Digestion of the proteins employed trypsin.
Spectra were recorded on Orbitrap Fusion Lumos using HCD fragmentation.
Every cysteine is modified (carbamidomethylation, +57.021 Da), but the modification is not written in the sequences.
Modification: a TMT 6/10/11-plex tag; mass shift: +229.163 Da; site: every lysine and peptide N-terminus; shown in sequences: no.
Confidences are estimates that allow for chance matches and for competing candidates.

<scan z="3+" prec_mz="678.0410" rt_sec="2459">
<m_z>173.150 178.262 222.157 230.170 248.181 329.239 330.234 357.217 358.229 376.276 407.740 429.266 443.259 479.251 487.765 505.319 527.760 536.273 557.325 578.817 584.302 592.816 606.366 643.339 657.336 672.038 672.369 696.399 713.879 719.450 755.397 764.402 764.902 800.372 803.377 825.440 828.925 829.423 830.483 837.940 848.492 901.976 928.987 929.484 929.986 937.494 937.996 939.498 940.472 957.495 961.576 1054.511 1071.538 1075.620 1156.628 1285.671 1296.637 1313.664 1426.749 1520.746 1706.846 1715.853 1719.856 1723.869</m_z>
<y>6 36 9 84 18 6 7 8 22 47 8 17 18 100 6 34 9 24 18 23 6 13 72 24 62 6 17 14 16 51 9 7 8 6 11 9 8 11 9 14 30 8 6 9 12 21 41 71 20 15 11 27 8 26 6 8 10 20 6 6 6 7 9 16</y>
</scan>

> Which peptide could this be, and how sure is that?
QAQREDNLELTEK
Estimated confidence: confident
Also possible: none close

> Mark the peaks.
479.25: b(6) 2+, 230.17: intact tag, 606.37: y(3), 657.34: b(9) 2+, 719.45: y(4), 376.28: y(1), 505.32: y(2), 848.49: y(5), 1054.51: b(7)-NH3, 1075.62: y(7), 536.27: b(7) 2+, 358.23: b(1), 940.47: b(6)-NH3, 1313.66: b(9), 557.33: b(3), 672.37: parent-NH3 3+, 429.27: b(2), 713.88: b(10) 2+, 957.50: b(6), 696.40: b(4)-NH3, 837.94: y(12) 2+, 592.82: b(8) 2+, 829.42: b(12) 2+ isotope, 961.58: y(6), 1296.64: b(9)-NH3, 830.48: y(5)-H2O, 755.40: b(11)-H2O 2+, 527.76: b(7)-NH3 2+, 825.44: b(5)-NH3, 828.93: b(12) 2+, 764.90: b(11) 2+ isotope, 357.22: b(4) 2+, 1285.67: a(9), 1071.54: b(7), 764.40: b(11) 2+, 330.23: a(1), 1426.75: b(10), 584.30: b(8)-NH3 2+, 672.04: parent-H2O 3+

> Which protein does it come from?
NOP14 nucleolar protein (Nop14, A0A8C2LPU1), residues 206 to 218.